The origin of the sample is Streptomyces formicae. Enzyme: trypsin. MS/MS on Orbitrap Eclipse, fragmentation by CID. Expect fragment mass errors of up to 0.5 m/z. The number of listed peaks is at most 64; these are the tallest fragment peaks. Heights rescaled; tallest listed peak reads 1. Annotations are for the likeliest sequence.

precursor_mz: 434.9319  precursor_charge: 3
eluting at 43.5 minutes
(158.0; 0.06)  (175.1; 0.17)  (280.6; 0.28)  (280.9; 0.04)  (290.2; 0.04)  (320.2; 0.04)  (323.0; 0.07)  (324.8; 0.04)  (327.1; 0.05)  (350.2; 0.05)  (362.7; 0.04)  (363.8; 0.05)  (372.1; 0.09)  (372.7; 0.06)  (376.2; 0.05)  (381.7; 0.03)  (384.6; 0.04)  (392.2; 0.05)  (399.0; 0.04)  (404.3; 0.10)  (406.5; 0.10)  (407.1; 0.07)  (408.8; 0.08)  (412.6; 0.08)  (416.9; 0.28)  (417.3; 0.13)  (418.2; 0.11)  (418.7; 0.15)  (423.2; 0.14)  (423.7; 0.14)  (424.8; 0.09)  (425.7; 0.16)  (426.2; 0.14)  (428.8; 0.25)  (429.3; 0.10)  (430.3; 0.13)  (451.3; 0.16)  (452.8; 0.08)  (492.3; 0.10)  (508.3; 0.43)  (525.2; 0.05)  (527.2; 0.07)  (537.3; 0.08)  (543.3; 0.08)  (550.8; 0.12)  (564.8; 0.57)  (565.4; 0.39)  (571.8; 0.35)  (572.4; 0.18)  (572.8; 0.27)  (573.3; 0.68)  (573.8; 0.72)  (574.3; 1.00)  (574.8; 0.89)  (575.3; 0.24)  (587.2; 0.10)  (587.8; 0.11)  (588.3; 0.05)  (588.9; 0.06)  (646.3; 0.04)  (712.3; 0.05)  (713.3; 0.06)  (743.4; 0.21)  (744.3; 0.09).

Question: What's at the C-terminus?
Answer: It is arginine (R).

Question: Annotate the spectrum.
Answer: 158.0 (y1-NH3) | 175.1 (y1) | 280.6 (b2(2+) or y5(2+)) | 372.1 (y7(2+)) | 376.2 (a1) | 404.3 (b1) | 430.3 (y4) | 508.3 (b7(2+)) | 543.3 (b2-NH3) | 564.8 (b8(2+)) | 646.3 (y6) | 743.4 (y7)

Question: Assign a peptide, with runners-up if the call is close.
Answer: (tmtpro)-VRPSEAALR - 0.99

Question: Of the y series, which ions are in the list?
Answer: y1, y4, y6 and y7.